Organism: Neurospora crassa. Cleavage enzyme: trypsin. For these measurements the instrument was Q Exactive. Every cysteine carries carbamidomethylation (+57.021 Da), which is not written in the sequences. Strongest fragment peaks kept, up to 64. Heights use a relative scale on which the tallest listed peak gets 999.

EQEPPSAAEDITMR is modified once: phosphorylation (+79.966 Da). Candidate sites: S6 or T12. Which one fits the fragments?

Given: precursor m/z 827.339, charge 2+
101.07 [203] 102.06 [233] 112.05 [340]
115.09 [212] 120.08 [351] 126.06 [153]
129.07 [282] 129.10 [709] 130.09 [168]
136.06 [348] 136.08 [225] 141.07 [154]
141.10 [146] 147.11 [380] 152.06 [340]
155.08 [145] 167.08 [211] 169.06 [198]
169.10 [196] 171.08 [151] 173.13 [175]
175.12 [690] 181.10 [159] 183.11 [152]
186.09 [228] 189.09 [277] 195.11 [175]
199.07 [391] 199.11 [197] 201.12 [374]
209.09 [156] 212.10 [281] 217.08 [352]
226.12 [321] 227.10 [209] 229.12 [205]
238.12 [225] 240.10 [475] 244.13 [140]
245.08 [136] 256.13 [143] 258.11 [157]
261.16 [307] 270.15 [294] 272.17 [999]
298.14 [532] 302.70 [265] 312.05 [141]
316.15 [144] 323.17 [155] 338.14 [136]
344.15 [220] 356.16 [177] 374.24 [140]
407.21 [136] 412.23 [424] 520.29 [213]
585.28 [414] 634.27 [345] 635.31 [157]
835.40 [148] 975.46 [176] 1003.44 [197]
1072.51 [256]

The site is S6: EQEPPS(+79.97)AAEDITMR. Putting the modification on S6 matches y3 at 407.21, y4 at 520.29 and y7 at 835.40; putting it on T12 does not.

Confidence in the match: fairly high
Peak identities:
175.12 y1
240.10 b2-H2O
585.28 y11-H3PO4(2+)
634.27 y11(2+)
1072.51 y10-H3PO4
102.06 a1
520.29 y4
101.07 imm Q
975.46 y9-H3PO4
258.11 b2
835.40 y7
407.21 y3